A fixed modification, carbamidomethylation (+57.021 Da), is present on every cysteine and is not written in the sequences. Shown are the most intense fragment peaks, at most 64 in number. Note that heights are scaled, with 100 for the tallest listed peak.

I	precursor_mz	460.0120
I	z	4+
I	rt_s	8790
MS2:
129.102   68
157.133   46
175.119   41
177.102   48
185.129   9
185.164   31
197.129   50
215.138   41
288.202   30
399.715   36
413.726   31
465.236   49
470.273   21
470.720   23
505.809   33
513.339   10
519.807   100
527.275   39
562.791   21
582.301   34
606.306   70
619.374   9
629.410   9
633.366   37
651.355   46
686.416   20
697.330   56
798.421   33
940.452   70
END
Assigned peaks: {"y1 +R": 175.119, "y2 +L": 288.202, "y4 +YM": 582.301, "y5 +D": 697.330, "y7 +DK": 940.452, "y8 2+ +I": 527.275, "y9 2+ +A": 562.791, "y10 2+ +S": 606.306, "b5": 513.339}
Peptide candidates:
1. VKTLALSAIDKDYMLR, 0.99
Modifications: none
Calculated mass: 1836.0179 Da
Mass error: +0.5 ppm
Cleavages seen: 9 of 15
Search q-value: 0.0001
Measured neutral mass: 1836.019 Da
Stretches of unproven order: V1-A5, D10-K11, Y13-M14

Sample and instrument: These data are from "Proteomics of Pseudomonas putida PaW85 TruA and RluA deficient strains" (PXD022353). The sample under study is from Pseudomonas putida KT2440. The sample: strain: PaW85 (KT2440 isogenic); material: whole cells; genotype: wild type; medium: M9 glucose + casamino acids; time: mid-log phase. Enzymatic digestion was performed using trypsin. The peptides were measured on LTQ Orbitrap XL.